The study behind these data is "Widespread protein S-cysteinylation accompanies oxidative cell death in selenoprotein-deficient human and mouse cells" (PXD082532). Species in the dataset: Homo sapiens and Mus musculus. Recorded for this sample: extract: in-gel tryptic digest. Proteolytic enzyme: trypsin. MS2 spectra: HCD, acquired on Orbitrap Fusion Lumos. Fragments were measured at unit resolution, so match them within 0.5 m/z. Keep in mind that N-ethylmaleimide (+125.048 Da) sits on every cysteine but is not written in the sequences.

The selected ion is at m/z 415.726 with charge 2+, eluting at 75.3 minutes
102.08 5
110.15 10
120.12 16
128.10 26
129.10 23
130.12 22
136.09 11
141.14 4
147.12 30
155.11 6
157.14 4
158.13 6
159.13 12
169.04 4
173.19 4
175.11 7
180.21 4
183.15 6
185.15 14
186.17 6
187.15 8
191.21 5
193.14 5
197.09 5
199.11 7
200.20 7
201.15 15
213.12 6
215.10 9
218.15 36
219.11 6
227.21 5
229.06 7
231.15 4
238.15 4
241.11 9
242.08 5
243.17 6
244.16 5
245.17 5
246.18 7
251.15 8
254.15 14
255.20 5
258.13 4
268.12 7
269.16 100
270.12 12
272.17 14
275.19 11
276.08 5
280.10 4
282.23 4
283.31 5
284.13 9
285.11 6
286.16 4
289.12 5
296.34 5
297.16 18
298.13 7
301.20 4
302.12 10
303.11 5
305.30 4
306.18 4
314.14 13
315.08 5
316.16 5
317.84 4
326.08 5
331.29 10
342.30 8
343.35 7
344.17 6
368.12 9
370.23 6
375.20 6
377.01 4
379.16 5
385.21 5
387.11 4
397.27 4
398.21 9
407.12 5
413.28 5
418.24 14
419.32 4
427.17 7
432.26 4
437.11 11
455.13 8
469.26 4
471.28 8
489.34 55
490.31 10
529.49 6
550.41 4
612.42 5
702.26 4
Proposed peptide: CLASIAK
Chance of being right: 0.99
Calculated monoisotopic mass: 829.4368 Da
Order not fixed by the main ion series: C1-L2
Annotation: y1 +K 147.12, y2 +A 218.15, y3 +I 331.29, y4 +S 418.24, y5 +A 489.34, b3 +CLA 413.28, y5-H2O 471.28, a2 314.14, a3 385.21, a1 or y2-NH3 201.15, y4 isotope 419.32, y5 isotope 490.31